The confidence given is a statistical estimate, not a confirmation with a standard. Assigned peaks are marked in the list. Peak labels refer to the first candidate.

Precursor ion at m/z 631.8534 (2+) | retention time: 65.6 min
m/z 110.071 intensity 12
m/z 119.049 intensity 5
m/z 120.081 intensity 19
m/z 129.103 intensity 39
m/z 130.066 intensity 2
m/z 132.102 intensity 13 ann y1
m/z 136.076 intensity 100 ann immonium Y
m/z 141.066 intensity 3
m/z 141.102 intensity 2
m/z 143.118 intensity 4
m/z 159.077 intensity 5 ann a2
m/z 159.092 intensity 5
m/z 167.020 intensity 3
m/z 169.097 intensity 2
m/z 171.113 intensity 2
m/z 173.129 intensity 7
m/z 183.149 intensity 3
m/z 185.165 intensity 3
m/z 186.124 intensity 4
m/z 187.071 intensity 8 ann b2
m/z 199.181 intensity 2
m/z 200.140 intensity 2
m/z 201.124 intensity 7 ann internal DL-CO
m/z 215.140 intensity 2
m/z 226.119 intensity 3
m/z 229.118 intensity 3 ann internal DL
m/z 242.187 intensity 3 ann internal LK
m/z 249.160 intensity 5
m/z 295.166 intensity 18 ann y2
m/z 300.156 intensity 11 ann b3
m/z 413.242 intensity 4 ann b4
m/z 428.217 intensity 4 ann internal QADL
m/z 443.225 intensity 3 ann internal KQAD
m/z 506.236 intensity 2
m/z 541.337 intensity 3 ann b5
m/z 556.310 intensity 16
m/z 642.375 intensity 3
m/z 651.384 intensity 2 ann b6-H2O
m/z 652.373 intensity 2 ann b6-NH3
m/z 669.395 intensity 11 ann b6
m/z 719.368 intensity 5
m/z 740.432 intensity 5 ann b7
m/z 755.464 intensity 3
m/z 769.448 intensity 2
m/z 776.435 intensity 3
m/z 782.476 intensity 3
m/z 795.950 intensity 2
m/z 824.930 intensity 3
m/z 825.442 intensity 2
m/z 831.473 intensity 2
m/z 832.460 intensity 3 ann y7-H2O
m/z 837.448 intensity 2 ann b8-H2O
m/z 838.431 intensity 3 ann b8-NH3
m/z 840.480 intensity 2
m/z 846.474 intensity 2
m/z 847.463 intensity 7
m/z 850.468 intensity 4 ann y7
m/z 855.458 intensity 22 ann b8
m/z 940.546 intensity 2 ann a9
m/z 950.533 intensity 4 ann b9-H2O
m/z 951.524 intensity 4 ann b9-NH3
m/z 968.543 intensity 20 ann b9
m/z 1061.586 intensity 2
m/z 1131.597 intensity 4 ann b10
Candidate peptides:
1. GELLKQADLYI (0.99)
PTMs: none | Molecular formula: C58H95N13O18 | Monoisotopic mass: 1261.6918 Da | Error: +0.4 ppm | Intensity explained: 59% | Bonds covered: 9 of 10 | Observed mass: 1261.692 Da

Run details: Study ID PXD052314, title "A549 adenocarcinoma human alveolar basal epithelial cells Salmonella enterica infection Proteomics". The study covers Escherichia coli and Homo sapiens. Proteolytic digestion was not part of the sample preparation. For these measurements the instrument was Orbitrap Exploris 480 and fragmentation was done by HCD.